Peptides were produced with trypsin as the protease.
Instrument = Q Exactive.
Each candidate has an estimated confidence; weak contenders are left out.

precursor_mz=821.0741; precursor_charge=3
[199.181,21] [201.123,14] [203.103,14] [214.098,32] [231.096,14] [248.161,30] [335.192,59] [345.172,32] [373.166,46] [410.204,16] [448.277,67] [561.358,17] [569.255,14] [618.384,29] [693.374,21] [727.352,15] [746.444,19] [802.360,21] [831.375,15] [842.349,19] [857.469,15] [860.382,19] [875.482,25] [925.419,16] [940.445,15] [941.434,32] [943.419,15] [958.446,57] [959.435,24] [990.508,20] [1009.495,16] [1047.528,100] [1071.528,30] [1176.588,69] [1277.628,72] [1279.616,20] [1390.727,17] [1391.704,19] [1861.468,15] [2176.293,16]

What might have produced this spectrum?
  WWLSDNGVLLTEGDEQGILSTK	good, 90%

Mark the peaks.
201.123 is int(LS), 203.103 is int(TE-CO), 231.096 is int(TE), 248.161 is y(2), 335.192 is y(3), 345.172 is a(2), 373.166 is b(2), 448.277 is y(4), 561.358 is y(5), 618.384 is y(6), 746.444 is y(7), 802.360 is b(6), 842.349 is b(7)-NH3, 857.469 is y(8)-H2O, 875.482 is y(8), 940.445 is b(8)-H2O, 941.434 is b(8)-NH3, 958.446 is b(8), 990.508 is y(9), 1047.528 is y(10), 1071.528 is b(9), 1176.588 is y(11), 1277.628 is y(12), 1390.727 is y(13)

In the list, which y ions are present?
y2, y3, y4, y5, y6, y7, y8, y9, y10, y11, y12 and y13.

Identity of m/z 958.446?
Ion b(8) is the peak at m/z 958.446: the first 8 residues (WWLSDNGV), charge 1+.